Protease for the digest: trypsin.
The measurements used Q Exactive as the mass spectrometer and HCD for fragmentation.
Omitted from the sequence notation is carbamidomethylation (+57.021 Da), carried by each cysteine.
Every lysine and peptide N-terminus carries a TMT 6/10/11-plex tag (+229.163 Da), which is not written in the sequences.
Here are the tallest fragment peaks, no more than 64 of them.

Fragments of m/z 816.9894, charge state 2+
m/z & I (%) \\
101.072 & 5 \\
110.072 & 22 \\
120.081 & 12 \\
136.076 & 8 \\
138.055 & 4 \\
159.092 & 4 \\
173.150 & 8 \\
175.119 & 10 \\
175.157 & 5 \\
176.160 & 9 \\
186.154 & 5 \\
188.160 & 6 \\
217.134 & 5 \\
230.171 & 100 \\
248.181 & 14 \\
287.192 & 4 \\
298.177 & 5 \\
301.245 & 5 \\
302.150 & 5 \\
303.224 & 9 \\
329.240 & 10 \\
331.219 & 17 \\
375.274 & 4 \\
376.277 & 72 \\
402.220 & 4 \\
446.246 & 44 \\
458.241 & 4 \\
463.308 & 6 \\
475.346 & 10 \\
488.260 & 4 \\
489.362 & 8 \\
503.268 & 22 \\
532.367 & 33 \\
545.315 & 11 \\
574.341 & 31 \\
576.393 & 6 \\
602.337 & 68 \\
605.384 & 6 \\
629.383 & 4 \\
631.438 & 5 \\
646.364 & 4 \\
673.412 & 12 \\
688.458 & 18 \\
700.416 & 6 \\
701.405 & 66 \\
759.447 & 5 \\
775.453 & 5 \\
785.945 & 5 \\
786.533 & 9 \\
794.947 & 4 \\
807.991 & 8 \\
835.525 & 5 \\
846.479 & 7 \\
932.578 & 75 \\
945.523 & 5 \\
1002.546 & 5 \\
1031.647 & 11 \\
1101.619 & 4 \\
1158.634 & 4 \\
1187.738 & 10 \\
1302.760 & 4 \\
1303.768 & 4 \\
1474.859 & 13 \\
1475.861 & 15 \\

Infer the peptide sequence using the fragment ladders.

Charge 2+ and m/z 816.9894 put the neutral mass of the precursor at 1631.964 Da.

y series, reading in from the C-terminus, initial value water plus a proton (19.018):
y1 376.277: +357.259 = K(+229.16)
y2 475.346: +99.069 = V
y3 532.367: +57.021 = G
y4 631.438: +99.071 = V
y5 688.458: +57.020 = G
y6 835.525: +147.067 = F
y7 932.578: +97.053 = P
y8 1031.647: +99.069 = V
y? 1187.738: +156.091 = maybe R, or G + V; order not shown
y? 1302.760: +115.022 = D
Subtract the last y ion from the whole peptide (MH+): 330.21 = T with the terminal +229.16

From the N-terminus, the b series, with one proton (1.007) as its origin:
b1 331.219: +330.212 = T with the terminal +229.16
b2 446.246: +115.027 = D
b3 503.268: +57.022 = G
b4 602.337: +99.069 = V
b5 701.405: +99.068 = V
b7 945.523: +244.118 = maybe F + P, or L/I + M; order not shown
b8 1002.546: +57.023 = G
b9 1101.619: +99.073 = V
b10 1158.634: +57.015 = G
Remainder from the last b ion to MH+ minus water: 456.33 = maybe K(+229.16) + V; order not shown

Match: TDGVVPFGVGVK, calculated mass 1631.965 Da.

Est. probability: 99%
Assigned peaks:
ion	m/z
y1	376.277
y2	475.346
y3	532.367
y4	631.438
y5	688.458
y6	835.525
y7	932.578
y8	1031.647
y10	1187.738
y11	1302.760
b1	331.219
b2	446.246
b3	503.268
b4	602.337
b5	701.405
b7	945.523
b8	1002.546
b9	1101.619
b10	1158.634
a1	303.224
a4	574.341
a5	673.412
p-H2O^2+	807.991
int PFG	302.150
int PFGVG	458.241
immonium F	120.081
tag ion	230.171
y11 iso1	1303.768